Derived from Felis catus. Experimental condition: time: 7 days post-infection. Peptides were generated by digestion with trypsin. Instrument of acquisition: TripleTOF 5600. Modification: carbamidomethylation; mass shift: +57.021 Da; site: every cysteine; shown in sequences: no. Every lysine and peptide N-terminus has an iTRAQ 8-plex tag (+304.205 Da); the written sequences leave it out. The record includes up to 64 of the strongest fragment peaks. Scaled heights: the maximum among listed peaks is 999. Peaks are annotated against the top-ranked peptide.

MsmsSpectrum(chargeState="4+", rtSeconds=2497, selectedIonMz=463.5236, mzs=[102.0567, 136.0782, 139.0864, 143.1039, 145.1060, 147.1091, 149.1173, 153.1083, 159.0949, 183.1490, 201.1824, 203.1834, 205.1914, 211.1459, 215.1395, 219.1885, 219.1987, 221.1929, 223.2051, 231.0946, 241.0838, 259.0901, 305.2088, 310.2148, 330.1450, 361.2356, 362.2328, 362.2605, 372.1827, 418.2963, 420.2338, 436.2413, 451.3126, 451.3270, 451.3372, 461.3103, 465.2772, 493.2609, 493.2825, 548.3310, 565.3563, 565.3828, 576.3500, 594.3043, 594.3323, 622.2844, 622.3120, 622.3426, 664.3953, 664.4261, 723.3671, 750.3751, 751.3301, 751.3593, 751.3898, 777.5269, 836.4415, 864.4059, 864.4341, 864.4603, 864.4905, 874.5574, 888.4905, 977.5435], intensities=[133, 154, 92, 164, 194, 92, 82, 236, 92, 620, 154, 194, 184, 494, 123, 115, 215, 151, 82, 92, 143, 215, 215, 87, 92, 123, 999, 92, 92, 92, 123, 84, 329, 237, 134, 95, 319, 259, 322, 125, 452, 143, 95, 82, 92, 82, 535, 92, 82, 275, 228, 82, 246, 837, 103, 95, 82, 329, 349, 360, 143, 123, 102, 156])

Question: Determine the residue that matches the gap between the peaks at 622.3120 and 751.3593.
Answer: Measured gap 129.0473 versus residue mass 129.0426: a match to glutamate (E).

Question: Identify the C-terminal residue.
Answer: K = lysine.

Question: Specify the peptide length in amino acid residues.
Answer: It contains 11 residues.

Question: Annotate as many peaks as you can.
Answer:
mz,ion
451.3126,y(1) +K
565.3563,y(2) +N
664.4261,y(3) +V
777.5269,y(4) +L
874.5574,y(5) +P
362.2328,b(1) +G
493.2825,b(2) +M
622.3120,b(3) +E
751.3593,b(4) +E
864.4341,b(5) +L
977.5435,b(6) +I
548.3310,y(2)-NH3
465.2772,a(2)
594.3323,a(3)
836.4415,a(5)
305.2088,cleaved tag

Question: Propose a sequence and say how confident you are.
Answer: GMEELIPLVNK
Match probability: 0.99

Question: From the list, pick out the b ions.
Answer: b1, b2, b3, b4, b5 and b6.